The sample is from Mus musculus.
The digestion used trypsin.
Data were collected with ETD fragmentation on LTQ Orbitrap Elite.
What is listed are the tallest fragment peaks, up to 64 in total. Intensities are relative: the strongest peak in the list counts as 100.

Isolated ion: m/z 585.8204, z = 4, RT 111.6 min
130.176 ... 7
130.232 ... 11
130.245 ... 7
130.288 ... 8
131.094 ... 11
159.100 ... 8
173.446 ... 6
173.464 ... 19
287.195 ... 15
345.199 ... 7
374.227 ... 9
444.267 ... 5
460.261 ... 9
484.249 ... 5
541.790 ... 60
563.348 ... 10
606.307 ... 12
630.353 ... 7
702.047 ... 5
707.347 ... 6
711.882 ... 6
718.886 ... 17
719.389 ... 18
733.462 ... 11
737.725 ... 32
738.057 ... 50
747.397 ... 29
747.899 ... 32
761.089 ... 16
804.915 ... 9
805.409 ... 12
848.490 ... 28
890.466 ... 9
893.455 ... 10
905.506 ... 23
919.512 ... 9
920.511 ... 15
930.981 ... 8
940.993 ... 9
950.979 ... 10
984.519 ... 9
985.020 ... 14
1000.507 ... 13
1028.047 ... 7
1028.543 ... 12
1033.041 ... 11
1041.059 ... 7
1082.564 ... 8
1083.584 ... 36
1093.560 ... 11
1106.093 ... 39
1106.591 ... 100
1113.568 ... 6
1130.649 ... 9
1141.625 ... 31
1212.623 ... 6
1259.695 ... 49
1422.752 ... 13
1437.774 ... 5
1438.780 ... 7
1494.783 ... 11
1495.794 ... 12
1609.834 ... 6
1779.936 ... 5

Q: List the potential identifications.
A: LFIATAVDGKPEYFPTISSRK (confidence 99%)

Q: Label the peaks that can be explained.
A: z1 = 131.094, z2 = 287.195, z3 = 374.227, z8^2 = 460.261, z9^2 = 541.790, c5 = 563.348, z10^2 = 606.307, c12^2 = 630.353, c13^2 = 711.882, z12^2 = 718.886, z12^2 M+1 = 719.389, c7 = 733.462, c20^3 = 737.725, c20^3 M+1 = 738.057, z13^2 = 747.397, z13^2 M+1 = 747.899, z14^2 = 804.915, c8 = 848.490, c9 = 905.506, z8 = 919.512, c17^2 = 940.993, c18^2 = 984.519, c18^2 M+1 = 985.020, c19^2 = 1028.047, c19^2 M+1 = 1028.543, z9 = 1082.564, z9+H = 1083.584, c20^2 = 1106.093, c20^2 M+1 = 1106.591, c11 = 1130.649, z10+H = 1212.623, c12 = 1259.695, c13 = 1422.752, z12+H = 1437.774, z12+H M+1 = 1438.780, z13+H = 1494.783, z13+H M+1 = 1495.794, z16+H = 1779.936